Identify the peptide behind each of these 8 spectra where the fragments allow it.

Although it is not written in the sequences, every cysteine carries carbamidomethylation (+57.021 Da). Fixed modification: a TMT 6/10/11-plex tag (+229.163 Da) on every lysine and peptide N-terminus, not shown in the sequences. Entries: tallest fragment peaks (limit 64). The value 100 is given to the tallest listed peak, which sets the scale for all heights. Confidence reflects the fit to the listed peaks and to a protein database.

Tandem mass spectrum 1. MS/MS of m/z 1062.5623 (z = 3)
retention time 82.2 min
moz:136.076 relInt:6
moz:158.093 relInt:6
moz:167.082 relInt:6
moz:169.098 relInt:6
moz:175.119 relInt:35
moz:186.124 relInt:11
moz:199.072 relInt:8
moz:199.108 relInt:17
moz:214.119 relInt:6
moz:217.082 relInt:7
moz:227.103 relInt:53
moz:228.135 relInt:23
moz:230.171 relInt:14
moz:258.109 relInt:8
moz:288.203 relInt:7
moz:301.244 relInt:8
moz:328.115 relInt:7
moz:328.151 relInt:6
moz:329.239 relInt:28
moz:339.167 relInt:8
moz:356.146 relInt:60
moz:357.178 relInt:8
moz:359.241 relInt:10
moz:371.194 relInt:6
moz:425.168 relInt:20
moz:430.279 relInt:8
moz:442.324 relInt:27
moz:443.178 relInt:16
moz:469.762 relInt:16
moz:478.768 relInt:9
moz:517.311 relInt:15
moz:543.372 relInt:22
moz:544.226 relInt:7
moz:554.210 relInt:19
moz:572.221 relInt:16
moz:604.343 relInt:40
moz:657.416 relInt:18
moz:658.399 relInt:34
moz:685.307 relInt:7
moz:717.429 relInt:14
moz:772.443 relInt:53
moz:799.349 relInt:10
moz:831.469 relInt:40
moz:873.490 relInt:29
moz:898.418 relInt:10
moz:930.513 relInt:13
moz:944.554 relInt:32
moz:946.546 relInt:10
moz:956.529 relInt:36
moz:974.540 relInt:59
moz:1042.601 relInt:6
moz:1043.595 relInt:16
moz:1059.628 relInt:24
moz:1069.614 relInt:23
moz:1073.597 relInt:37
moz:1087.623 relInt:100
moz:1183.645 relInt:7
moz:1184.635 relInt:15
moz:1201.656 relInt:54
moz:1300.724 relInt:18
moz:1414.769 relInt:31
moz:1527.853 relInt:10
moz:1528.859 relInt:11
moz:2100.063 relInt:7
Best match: VITNN[+0.9840]TTLPEESELNVQELNLSSAALR - low, 60% or VITN[+0.9840]NTTLPEESELNVQELNLSSAALR - low, 40%
Assignments (first sequence): y1-NH3 158.093, y1 175.119, int NV-CO 186.124, int N[+0.9840]T-H2O 199.072, int PE-CO 199.108, int NV 214.119, int N[+0.9840]T 217.082, int PE 227.103, int LN 228.135, tag ion 230.171, int QE 258.109, y2 288.203, a1 301.244, b1 329.239, int ELN-H2O 339.167, int PEE 356.146, int ELN 357.178, y3 359.241, int QEL 371.194, y4 430.279, b2 442.324, int PEES 443.178, y5 517.311, b3 543.372, int PEESE 572.221, y6 604.343, b4 657.416, int PEESEL 685.307, y7 717.429, b5 772.443, y8 831.469, b6 873.490, y9 944.554, a7 946.546, b7-H2O 956.529, b7 974.540, a8 1059.628, b8-H2O 1069.614, y10 1073.597, b8 1087.623, y11-H2O 1183.645, y11-NH3 1184.635, y11 1201.656, y12 1300.724, y13 1414.769, y14 1527.853, y14 13C 1528.859

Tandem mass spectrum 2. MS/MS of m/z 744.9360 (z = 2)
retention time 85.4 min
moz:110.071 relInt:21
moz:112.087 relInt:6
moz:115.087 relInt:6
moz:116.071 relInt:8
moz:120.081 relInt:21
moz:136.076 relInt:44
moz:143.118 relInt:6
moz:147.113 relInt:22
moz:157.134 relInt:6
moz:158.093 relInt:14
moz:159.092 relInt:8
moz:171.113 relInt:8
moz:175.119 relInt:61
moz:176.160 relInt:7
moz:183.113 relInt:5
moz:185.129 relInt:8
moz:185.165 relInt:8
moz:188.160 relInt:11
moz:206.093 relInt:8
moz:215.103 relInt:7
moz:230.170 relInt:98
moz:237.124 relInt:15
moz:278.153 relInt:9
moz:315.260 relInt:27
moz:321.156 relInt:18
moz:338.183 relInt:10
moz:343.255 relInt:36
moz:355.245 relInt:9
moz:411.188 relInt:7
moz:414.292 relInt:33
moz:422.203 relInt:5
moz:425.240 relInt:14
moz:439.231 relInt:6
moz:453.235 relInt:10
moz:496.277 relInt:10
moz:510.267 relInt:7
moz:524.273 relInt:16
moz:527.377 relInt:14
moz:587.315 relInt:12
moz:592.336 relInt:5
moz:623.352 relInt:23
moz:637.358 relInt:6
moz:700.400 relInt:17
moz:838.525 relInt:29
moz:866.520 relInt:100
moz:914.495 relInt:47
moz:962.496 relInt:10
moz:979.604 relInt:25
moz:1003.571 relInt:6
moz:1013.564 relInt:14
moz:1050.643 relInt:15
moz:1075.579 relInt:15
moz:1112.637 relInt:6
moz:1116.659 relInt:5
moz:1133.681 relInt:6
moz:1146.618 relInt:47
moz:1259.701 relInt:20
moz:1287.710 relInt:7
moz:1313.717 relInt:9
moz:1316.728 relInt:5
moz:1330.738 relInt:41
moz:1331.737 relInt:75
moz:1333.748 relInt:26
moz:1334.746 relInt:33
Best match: LALD[-18.0106]LEIATYR - low, 40% or LALD[-18.0106]IEIATYR - low, 40% or another sequence or form - very low, 20%
Assignments (first sequence): imm(R-NH3) 112.087, imm(Y) 136.076, int AL-CO 157.134, y1-NH3 158.093, y1 175.119, int AL 185.129, tag ion 230.170, a1 315.260, y2-NH3 321.156, y2 338.183, b1 343.255, b2 414.292, y3-NH3 422.203, y3 439.231, int LD[-18.0106]LE 453.235, y4 510.267, b3 527.377, y5 623.352, a6 838.525, b6 866.520, y8 962.496, b7 979.604, b8 1050.643, y9 1075.579, b9-H2O 1133.681, y10 1146.618

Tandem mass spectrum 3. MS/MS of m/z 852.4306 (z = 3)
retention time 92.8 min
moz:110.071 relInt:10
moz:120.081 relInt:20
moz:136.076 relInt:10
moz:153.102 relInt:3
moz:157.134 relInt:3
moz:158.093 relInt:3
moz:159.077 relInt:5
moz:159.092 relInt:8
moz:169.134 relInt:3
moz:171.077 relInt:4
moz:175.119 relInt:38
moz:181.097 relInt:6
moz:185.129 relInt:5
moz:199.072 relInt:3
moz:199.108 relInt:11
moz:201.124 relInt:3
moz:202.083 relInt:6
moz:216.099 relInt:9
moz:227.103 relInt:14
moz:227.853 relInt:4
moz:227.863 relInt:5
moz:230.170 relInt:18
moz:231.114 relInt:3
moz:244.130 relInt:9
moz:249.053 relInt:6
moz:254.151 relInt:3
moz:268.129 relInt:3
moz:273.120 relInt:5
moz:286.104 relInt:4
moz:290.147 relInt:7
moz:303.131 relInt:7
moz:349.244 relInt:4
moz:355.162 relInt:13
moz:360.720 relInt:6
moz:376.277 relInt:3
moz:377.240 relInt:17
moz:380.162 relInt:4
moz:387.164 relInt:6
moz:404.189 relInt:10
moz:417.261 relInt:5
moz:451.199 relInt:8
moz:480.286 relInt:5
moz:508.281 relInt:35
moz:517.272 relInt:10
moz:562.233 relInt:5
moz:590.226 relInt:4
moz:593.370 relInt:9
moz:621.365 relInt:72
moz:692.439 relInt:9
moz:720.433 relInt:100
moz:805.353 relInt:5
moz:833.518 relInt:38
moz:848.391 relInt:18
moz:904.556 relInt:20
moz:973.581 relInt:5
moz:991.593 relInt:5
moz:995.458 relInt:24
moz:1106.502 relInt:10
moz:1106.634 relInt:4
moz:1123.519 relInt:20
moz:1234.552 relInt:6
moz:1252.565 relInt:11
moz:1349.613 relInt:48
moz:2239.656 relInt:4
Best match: FMLVLASNTPEQFD[-18.0106]YAINDR - high, 85% or another sequence or form - very low, 15%
Monoisotopic mass: 2554.2729 Da
Matched intensity: 84%
Bond coverage: 16 of 19
Residues whose order the peaks leave open: N8-T9, D14-A16
Assignments: imm(F) 120.081, imm(Y) 136.076, int LA-CO 157.134, y1-NH3 158.093, int AS 159.077, y1 175.119, int TP-H2O 181.097, int LA 185.129, int TP 199.108, int SN 202.083, int NT 216.099, int PE 227.103, tag ion 230.170, y2-NH3 273.120, y2 290.147, int SNT 303.131, a1 349.244, int PEQ 355.162, b1 377.240, y3-NH3 387.164, y3 404.189, a2 480.286, b2 508.281, y4 517.272, a3 593.370, b3 621.365, a4 692.439, b4 720.433, b5 833.518, y7 848.391, b6 904.556, b7-H2O 973.581, b7 991.593, y8 995.458, y9-NH3 1106.502, y9 1123.519, y10-H2O 1234.552, y10 1252.565, y11 1349.613

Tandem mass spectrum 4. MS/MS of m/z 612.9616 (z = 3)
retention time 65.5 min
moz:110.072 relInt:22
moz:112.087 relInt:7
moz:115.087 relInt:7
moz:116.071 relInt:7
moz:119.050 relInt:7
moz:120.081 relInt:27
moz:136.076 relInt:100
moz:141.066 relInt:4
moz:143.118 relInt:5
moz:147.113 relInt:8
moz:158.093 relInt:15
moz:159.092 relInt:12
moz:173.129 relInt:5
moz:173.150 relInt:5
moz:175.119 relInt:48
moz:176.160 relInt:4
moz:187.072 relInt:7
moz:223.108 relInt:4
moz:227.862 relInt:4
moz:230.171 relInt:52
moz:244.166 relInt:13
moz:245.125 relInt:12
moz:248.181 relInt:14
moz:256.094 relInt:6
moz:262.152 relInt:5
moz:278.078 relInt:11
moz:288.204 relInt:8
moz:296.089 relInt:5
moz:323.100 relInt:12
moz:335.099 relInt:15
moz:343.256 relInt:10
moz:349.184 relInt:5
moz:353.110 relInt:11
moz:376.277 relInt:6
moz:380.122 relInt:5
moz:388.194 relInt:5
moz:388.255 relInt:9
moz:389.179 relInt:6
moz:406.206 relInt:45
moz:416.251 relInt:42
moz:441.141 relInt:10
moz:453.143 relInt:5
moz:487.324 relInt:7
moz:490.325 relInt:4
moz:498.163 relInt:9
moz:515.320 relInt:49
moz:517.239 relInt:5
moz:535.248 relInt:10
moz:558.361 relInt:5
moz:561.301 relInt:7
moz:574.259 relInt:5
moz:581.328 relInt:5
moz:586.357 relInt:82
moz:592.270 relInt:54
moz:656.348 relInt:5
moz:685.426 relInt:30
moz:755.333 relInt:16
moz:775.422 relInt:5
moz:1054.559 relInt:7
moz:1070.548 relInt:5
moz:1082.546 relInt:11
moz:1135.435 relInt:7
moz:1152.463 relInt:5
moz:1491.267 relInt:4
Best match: WVAVGD[-18.0106]ENYGEGSSR - moderate, 75% or WVAVGDE[-18.0106]NYGEGSSR - very low, 10% or another sequence or form - very low, 15%
Assignments (first sequence): imm(R-NH3) 112.087, imm(Y) 136.076, y1-NH3 158.093, imm(W) 159.092, y1 175.119, int GE 187.072, tag ion 230.171, y2-NH3 245.125, y2 262.152, y3 349.184, y4-H2O 388.194, a1 388.255, y4-NH3 389.179, y4 406.206, b1 416.251, a2 487.324, b2 515.320, y5-H2O 517.239, y5 535.248, a3 558.361, y6-H2O 574.259, b3 586.357, y6 592.270, b4 685.426, y7 755.333, a8 1054.559, b8 1082.546, y11-NH3 1135.435, y11 1152.463

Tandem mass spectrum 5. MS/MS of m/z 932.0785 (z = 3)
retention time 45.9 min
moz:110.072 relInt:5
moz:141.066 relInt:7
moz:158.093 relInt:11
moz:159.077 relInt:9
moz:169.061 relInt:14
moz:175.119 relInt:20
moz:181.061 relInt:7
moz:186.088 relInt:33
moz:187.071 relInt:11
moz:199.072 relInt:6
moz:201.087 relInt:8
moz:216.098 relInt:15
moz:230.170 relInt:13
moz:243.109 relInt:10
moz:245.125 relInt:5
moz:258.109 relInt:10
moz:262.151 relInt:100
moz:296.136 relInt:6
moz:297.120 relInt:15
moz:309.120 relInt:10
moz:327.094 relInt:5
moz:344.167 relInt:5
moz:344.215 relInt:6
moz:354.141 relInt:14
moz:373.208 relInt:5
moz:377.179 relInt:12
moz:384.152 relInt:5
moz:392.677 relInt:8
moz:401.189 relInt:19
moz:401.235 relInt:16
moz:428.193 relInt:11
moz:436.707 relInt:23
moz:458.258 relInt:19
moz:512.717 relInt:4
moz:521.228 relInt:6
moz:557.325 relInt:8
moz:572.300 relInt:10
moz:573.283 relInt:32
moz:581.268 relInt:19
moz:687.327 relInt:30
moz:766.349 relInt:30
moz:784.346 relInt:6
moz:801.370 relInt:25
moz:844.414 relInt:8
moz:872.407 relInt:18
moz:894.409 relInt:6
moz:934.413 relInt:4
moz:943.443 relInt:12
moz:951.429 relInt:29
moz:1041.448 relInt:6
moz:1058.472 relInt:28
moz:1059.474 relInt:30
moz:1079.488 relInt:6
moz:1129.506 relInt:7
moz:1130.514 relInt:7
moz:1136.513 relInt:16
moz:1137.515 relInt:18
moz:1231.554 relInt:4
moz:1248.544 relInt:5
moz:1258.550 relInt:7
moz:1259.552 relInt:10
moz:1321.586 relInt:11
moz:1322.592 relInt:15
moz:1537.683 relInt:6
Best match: GGGGN[+0.9840]NNAADAESQGQGQGQGQGFDSR - moderate, 65% or GGGGNN[+0.9840]NAADAESQGQGQGQGQGFDSR - very low, 35%
Assignments (first sequence): y1-NH3 158.093, int AD-CO 159.077, y1 175.119, int NA 186.088, int AD 187.071, int AE 201.087, int SQ 216.098, tag ion 230.170, int GQG 243.109, y2-NH3 245.125, int AAD 258.109, y2 262.151, b2 344.215, y3 377.179, b3 401.235, b4 458.258, b5 573.283, y5 581.268, b6 687.327, y7 766.349, b7-NH3 784.346, b7 801.370, a8 844.414, b8 872.407, y8 894.409, b9 943.443, y9 951.429, b10-NH3 1041.448, b10 1058.472, b10 13C 1059.474, y10 1079.488, b11 1129.506, b11 13C 1130.514, y11 1136.513, y11 13C 1137.515, b12 1258.550, y13 1321.586, y13 13C 1322.592

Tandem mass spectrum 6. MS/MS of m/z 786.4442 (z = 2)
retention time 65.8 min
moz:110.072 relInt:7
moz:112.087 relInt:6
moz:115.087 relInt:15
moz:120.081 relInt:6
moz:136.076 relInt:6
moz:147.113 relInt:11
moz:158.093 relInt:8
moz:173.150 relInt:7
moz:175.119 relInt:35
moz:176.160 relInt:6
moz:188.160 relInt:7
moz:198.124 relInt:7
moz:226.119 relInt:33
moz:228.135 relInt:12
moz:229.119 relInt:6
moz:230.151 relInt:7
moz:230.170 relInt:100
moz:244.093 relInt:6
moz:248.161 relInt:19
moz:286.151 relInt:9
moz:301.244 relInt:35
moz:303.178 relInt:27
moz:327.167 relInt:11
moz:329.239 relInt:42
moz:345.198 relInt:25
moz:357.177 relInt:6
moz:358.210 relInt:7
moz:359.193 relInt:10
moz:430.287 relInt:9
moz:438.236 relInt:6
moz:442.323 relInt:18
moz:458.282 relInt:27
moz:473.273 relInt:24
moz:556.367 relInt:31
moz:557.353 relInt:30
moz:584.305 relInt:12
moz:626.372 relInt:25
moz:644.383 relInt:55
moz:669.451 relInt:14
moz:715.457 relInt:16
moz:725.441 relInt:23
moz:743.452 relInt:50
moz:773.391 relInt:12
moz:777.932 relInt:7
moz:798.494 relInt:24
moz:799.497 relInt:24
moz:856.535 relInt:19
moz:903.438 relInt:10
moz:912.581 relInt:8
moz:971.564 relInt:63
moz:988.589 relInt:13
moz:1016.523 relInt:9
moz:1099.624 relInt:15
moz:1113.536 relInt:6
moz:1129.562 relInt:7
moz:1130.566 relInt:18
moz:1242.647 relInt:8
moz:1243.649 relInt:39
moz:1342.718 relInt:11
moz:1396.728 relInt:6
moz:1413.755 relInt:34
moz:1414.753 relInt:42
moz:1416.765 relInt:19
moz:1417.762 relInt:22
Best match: VLNIEINNEQR at M+1 - very high, 99%
Monoisotopic mass: 1569.8678 Da
Matched intensity: 38%
Bond coverage: 7 of 10
Residues whose order the peaks leave open: I6-E9
Assignments: imm(R-NH3) 112.087, y1-NH3 158.093, y1 175.119, tag ion 230.170, y2-NH3 286.151, a1 301.244, y2 303.178, b1 329.239, int NIE 357.177, b2 442.323, b3 556.367, b4 669.451, y6 773.391, b5 798.494, b5 13C 799.497, y9 1129.562, y9 13C 1130.566, y10 1242.647, y10 13C 1243.649

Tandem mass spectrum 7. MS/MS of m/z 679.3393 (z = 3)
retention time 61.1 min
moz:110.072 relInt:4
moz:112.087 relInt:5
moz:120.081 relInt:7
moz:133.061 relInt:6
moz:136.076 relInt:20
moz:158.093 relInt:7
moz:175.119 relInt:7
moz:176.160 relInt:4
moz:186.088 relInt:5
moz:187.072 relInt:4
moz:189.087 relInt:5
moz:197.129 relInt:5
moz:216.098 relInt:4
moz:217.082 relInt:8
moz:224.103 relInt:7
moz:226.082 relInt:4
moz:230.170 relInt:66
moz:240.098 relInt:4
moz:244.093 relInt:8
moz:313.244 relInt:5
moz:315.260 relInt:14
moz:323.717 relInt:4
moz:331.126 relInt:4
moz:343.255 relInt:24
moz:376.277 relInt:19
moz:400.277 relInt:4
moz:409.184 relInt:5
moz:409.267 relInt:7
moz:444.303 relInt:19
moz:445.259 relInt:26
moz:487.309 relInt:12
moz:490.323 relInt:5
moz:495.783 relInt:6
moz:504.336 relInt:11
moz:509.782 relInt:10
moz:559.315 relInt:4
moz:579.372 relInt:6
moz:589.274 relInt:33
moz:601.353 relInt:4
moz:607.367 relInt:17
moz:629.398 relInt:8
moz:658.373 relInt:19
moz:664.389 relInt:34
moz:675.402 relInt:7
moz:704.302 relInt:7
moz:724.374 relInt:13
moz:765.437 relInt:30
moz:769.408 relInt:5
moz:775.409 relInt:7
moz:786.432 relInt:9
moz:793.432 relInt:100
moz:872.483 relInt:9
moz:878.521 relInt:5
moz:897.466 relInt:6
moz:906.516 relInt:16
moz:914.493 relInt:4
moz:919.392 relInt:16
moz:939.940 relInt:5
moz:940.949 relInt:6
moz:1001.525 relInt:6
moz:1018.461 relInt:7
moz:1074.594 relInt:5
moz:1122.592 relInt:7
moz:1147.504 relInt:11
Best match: IFRQDEVSQDYN[-17.0265]GPR - moderate, 70% or another sequence or form - very low, 30%
Assignments: imm(R-NH3) 112.087, imm(F) 120.081, imm(Y) 136.076, y1-NH3 158.093, y1 175.119, tag ion 230.170, a1 315.260, b3++ 323.717, int SQD 331.126, b1 343.255, y4-NH3 409.184, b5++ 445.259, b2 490.323, b6++ 509.782, b7++ 559.315, y5 589.274, b3-NH3 629.398, y6 704.302, b10++ 724.374, b5-NH3 872.483, y8 919.392, b6-NH3 1001.525, y9 1018.461, y10 1147.504

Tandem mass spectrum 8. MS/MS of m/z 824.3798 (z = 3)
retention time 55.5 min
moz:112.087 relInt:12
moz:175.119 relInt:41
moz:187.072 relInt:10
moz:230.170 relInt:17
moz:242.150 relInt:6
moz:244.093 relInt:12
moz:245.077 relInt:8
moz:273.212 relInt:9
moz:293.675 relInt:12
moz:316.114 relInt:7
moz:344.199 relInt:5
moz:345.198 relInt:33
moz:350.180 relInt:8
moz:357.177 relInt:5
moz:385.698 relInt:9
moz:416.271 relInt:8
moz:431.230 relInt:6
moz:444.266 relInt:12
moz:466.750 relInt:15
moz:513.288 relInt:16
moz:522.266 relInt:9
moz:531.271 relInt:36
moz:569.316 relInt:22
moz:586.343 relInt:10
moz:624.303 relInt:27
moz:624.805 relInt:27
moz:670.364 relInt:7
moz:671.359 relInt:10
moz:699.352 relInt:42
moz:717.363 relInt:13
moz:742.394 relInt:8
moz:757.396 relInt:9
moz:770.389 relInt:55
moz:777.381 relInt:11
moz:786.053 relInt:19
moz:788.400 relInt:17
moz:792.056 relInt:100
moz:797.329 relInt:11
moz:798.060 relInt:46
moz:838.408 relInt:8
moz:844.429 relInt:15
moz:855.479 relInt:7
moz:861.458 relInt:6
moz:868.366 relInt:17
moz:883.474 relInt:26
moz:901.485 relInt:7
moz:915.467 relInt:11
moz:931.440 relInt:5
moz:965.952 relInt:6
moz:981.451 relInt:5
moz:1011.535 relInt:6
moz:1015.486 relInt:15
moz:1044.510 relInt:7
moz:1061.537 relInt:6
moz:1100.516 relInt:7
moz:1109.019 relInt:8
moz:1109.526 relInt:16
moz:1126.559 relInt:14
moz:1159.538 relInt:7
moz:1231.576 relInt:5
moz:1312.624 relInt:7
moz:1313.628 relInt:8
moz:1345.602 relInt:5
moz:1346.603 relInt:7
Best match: DVS[+79.9663]GEALQDADEASSTPTGRR - very high, 98%
Monoisotopic mass: 2470.1176 Da
Matched intensity: 65%
Bond coverage: 12 of 20
Residues whose order the peaks leave open: S3-E5, Q8-D9, A10-D11, P17-R20
Assignments: imm(R-NH3) 112.087, y1 175.119, int GE 187.072, tag ion 230.170, int LQ 242.150, int QD 244.093, int DE 245.077, y5++ 293.675, int ADE 316.114, y6++ 344.199, b1 345.198, int LQD 357.177, a2 416.271, y8++ 431.230, b2 444.266, y9++ 466.750, b3-H3PO4 513.288, y10-H2O++ 522.266, y10++ 531.271, y5-NH3 569.316, y5 586.343, y12++ 624.303, y12++ 13C 624.805, y6-NH3 670.364, b5-H3PO4 699.352, y7-NH3 757.396, b6-H3PO4 770.389, b5 797.329, y8-NH3 844.429, y8 861.458, b6 868.366, b7-H3PO4 883.474, y9-NH3 915.467, b7 981.451, b8-H3PO4 1011.535, y10-NH3 1044.510, y10 1061.537, b9-H3PO4 1126.559, y11-NH3 1159.538, b11-H3PO4 1312.624, b11-H3PO4 13C 1313.628, y13-NH3 1345.602, y13-NH3 13C 1346.603

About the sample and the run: The analysed material came from Drosophila melanogaster. Sample conditions: extract: iPOND streptavidin pull-down of EdU-labelled nascent chromatin; multiplexed conditions: EdU pulse and thymidine chase replicates. Peptides were produced with trypsin as the protease. Fragmentation type: HCD.